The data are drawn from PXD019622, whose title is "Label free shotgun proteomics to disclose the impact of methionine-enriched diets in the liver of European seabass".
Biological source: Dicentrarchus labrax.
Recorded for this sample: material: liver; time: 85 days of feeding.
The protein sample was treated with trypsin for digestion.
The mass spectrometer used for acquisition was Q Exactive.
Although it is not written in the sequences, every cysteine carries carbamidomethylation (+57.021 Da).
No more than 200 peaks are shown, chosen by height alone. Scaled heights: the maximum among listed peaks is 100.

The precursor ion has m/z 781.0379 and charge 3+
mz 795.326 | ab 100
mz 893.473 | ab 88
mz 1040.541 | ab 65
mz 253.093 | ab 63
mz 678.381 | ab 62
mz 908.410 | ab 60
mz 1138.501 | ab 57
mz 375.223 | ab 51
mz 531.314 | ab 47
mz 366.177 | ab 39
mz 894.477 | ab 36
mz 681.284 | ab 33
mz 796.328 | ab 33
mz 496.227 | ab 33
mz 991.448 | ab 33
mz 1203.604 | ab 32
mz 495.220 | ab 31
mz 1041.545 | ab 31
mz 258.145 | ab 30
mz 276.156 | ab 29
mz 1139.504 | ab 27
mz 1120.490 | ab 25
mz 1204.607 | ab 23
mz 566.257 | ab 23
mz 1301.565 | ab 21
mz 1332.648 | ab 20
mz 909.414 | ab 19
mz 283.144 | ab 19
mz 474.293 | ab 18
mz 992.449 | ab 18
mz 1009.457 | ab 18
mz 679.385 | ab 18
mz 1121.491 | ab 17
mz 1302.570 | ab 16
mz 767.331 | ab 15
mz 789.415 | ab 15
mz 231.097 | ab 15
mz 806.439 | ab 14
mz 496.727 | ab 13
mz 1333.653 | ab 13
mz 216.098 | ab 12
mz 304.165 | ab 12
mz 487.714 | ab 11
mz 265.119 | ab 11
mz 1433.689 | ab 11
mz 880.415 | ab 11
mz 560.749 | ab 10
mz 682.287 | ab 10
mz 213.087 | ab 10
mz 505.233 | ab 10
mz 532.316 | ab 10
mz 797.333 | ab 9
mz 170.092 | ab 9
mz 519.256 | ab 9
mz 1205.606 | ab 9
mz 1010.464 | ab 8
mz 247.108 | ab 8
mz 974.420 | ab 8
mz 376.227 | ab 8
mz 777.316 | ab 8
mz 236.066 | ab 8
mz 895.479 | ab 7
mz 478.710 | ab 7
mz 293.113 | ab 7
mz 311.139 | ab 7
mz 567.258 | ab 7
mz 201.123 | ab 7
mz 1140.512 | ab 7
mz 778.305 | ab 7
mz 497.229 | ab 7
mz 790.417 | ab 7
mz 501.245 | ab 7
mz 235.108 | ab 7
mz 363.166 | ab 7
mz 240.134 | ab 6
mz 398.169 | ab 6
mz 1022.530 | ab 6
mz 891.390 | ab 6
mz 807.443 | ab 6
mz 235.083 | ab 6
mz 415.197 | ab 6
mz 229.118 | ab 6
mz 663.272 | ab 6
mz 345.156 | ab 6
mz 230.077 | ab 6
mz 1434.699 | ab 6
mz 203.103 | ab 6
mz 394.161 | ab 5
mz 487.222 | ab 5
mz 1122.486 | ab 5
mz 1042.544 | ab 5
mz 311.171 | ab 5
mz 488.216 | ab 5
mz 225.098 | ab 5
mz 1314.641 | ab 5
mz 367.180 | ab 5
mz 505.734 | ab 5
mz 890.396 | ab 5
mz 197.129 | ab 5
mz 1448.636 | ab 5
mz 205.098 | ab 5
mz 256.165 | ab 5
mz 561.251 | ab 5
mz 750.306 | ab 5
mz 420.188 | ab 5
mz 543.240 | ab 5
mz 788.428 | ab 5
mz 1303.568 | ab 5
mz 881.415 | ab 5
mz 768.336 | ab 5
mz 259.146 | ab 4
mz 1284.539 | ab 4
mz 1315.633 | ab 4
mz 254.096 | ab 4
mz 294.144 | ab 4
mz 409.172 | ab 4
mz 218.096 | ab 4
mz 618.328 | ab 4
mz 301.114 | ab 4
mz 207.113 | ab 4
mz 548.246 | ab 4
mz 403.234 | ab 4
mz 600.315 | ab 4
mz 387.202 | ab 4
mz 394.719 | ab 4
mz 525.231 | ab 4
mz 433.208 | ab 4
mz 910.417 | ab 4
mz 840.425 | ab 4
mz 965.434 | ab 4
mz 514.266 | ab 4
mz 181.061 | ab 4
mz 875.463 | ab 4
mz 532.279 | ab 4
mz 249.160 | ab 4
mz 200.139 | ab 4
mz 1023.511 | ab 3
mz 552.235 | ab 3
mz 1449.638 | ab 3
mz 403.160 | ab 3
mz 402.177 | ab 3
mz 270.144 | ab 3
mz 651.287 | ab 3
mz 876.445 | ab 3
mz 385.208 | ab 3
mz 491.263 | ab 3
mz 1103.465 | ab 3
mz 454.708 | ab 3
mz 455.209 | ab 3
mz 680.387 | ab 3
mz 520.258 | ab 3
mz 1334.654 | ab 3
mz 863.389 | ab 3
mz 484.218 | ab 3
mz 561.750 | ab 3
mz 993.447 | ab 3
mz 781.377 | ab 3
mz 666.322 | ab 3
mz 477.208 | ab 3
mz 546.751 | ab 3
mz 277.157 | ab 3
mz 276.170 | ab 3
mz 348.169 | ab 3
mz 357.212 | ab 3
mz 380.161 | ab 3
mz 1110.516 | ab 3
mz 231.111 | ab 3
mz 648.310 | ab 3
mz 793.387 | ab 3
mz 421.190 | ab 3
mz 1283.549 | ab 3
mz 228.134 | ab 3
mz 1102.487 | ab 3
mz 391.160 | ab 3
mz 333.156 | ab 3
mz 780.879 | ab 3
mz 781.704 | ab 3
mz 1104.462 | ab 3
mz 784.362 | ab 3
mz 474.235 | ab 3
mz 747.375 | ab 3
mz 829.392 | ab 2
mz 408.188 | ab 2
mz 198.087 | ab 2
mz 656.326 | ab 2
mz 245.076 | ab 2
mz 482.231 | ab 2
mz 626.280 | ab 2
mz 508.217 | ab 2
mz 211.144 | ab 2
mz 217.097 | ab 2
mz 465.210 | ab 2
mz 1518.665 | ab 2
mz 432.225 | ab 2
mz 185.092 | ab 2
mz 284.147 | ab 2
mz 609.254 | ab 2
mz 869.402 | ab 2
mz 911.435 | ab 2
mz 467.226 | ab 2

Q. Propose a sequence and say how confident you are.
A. DHIEADNLTEYFSQFGVVEK
Confidence: near certain, 99%

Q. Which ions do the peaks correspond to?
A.
* 198.09 = int(SQ-H2O)
* 200.14 = int(NL-CO)
* 201.12 = int(VE-CO)
* 203.10 = int(TE-CO)
* 205.10 = int(FG)
* 207.11 = int(FS-CO)
* 213.09 = int(TE-H2O)
* 216.10 = int(SQ)
* 217.10 = int(FS-H2O)
* 225.10 = a2
* 228.13 = int(NL)
* 229.12 = int(VE)
* 230.08 = int(DN)
* 231.10 = int(TE)
* 235.08 = b2-H2O
* 235.11 = int(FS)
* 253.09 = b2
* 254.10 = b2 iso1
* 256.17 = int(GVV)
* 258.15 = y2-H2O
* 259.15 = y2-H2O iso1
* 265.12 = int(EY-CO)
* 276.16 = y2
* 277.16 = y2 iso1
* 283.14 = int(YF-CO)
* 284.15 = int(YF-CO) iso1
* 293.11 = int(EY)
* 301.11 = int(ADN)
* 304.17 = int(FGV)
* 311.14 = int(YF)
* 333.16 = int(QFG)
* 345.16 = int(FSQ-H2O)
* 348.17 = b3-H2O
* 357.21 = y3-H2O
* 363.17 = int(FSQ)
* 366.18 = b3
* 367.18 = b3 iso1
* 375.22 = y3
* 376.23 = y3 iso1
* 385.21 = int(GVVE)
* 394.16 = int(TEY)
* 394.72 = y7-H2O^2+
* 398.17 = b7^2+
* 403.23 = int(FGVV)
* 420.19 = int(SQFG)
* 421.19 = int(SQFG) iso1
* 432.23 = int(QFGV)
* 454.71 = b8^2+
* 455.21 = b8^2+ iso1
* 467.23 = a4
* 474.29 = y4
* 477.21 = b4-H2O
* 495.22 = b4
* 496.23 = b9-H2O^2+
* 496.73 = b9-H2O^2+ iso1
* 497.23 = b9-H2O^2+ iso2
* 505.23 = b9^2+
* 505.73 = b9^2+ iso1
* 531.31 = y5
* 532.32 = y5 iso1
* 548.25 = b5-H2O
* 560.75 = b10-H2O^2+
* 561.25 = b10-H2O^2+ iso1
* 561.75 = b10-H2O^2+ iso2
* 566.26 = b5
* 567.26 = b5 iso1
* 651.29 = b11^2+
* 663.27 = b6-H2O
* 678.38 = y6
* 679.39 = y6 iso1
* 680.39 = y6 iso2
* 681.28 = b6
* 682.29 = b6 iso1
* 767.33 = a7
* 768.34 = a7 iso1
* 777.32 = b7-H2O
* 778.31 = b7-NH3
* 788.43 = y7-H2O
* 789.42 = y7-NH3
* 790.42 = y7-NH3 iso1
* 795.33 = b7
* 796.33 = b7 iso1
* 797.33 = b7 iso2
* 806.44 = y7
* 807.44 = y7 iso1
* 875.46 = y8-H2O
* 876.45 = y8-NH3
* 880.42 = a8
* 881.42 = a8 iso1
* 890.40 = b8-H2O
* 891.39 = b8-NH3
* 893.47 = y8
* 894.48 = y8 iso1
* 895.48 = y8 iso2
* 908.41 = b8
* 909.41 = b8 iso1
* 910.42 = b8 iso2
* 991.45 = b9-H2O
* 992.45 = b9-H2O iso1
* 993.45 = b9-H2O iso2
* 1009.46 = b9
* 1010.46 = b9 iso1
* 1022.53 = y9-H2O
* 1023.51 = y9-NH3
* 1040.54 = y9
* 1041.55 = y9 iso1
* 1042.54 = y9 iso2
* 1120.49 = b10-H2O
* 1121.49 = b10-H2O iso1
* 1122.49 = b10-H2O iso2
* 1138.50 = b10
* 1139.50 = b10 iso1
* 1140.51 = b10 iso2
* 1203.60 = y10
* 1204.61 = y10 iso1
* 1205.61 = y10 iso2
* 1283.55 = b11-H2O
* 1284.54 = b11-NH3
* 1301.57 = b11
* 1302.57 = b11 iso1
* 1303.57 = b11 iso2
* 1314.64 = y11-H2O
* 1332.65 = y11
* 1333.65 = y11 iso1
* 1334.65 = y11 iso2
* 1433.69 = y12
* 1434.70 = y12 iso1
* 1448.64 = b12
* 1449.64 = b12 iso1

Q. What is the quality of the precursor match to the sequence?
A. Theoretical m/z 781.0376; mass error +0.4 ppm.

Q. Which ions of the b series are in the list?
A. b2, b3, b4, b5, b6, b7, b8, b9, b10, b11 and b12.